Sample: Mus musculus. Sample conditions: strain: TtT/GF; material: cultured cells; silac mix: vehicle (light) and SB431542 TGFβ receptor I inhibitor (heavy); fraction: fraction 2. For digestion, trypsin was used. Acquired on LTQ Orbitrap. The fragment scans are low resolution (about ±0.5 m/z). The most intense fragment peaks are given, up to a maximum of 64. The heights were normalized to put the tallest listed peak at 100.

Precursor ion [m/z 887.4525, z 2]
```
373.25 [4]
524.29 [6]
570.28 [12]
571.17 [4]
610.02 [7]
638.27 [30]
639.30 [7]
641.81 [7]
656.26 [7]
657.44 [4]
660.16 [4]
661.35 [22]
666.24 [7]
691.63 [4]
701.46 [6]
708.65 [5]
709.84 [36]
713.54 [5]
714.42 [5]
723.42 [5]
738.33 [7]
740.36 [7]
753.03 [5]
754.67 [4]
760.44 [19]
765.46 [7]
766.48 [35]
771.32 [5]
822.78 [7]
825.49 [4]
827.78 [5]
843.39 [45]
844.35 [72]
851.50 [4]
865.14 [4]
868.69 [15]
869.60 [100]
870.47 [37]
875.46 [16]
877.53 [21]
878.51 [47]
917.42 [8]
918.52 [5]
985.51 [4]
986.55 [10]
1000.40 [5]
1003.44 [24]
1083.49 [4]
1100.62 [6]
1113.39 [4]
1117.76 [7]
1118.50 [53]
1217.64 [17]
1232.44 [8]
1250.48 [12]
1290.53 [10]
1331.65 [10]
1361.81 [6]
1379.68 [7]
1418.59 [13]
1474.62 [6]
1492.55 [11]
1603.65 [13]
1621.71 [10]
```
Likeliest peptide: ELLSNVDQDVHELEK[+6.0201]
Estimated confidence: confident
Modifications: a heavy SILAC label on K15
Molecular formula: C69[13C]6H122N20O29
Theoretical neutral mass: 1772.8888 Da
Mass error: +0.9 ppm
Share of listed intensity explained: 47%
Bond coverage: 13 of 14
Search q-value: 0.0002
Source protein: Rho guanine nucleotide exchange factor 2 (Arhgef2, Q60875)
Location: 425-439
Precursor neutral mass: 1772.890 Da
Peaks accounted for: 524.29: y4+ | 638.27: b6-H2O+ | 656.26: b6+ | 661.35: y5+ | 666.24: y11++ | 709.84: y12++ | 760.44: y6+ | 766.48: y13++ | 771.32: b7+ | 875.46: y7+ | 878.51: prec-H2O++ | 985.51: y8-H2O+ | 1003.44: y8+ | 1100.62: y9-H2O+ | 1113.39: b10+ | 1118.50: y9+ | 1217.64: y10+ | 1232.44: b11-H2O+ | 1250.48: b11+ | 1331.65: y11+ | 1379.68: b12+ | 1418.59: y12+ | 1474.62: b13-H2O+ | 1492.55: b13+ | 1603.65: b14-H2O+ | 1621.71: b14+